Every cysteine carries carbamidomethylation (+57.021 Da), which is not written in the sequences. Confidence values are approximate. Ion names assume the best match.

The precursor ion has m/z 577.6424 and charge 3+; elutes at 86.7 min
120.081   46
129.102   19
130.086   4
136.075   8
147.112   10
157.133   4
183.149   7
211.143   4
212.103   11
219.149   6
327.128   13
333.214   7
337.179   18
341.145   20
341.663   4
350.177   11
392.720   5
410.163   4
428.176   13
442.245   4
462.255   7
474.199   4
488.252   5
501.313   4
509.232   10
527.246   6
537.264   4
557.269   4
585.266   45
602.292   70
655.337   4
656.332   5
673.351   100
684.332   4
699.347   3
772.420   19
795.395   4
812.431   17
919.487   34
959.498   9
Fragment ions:
147.112 → y1
333.214 → y3
462.255 → y4
673.351 → y6
337.179 → y6^2
772.420 → y7
919.487 → y8
488.252 → b4
602.292 → b5
699.347 → b6
350.177 → b6^2
812.431 → b7
959.498 → b8
129.102 → y1-H2O
130.086 → y1-NH3
655.337 → y6-H2O
585.266 → b5-NH3
341.663 → b6-NH3^2
795.395 → b7-NH3
183.149 → PL-CO internal
211.143 → PL internal
212.103 → NP internal
327.128 → PDN internal
341.145 → PNE internal
428.176 → PNES internal
474.199 → FPDN internal
527.246 → PNESV internal
537.264 → PDNPL internal
684.332 → PDNPLF internal
120.081 → immonium F
Candidates, best first:
#1 KFPDNPLFVPNESVK [0.99]
Modified residues: none
Elemental formula: C81H123N19O23
Theoretical neutral mass: 1729.9039 Da
Mass error: +0.8 ppm
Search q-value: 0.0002
Protein's organism: Tenebrio molitor
Order not shown by the fragments: K1-D4, P10-N11, S13-V14

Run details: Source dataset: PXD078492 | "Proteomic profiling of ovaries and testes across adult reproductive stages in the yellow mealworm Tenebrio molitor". The origin of the sample is Tenebrio molitor. Sample details: material: ovary; time: 1 days post-eclosion. The proteins underwent trypsin digestion. The mass spectrometer used was Q Exactive HF, with HCD as the fragmentation method.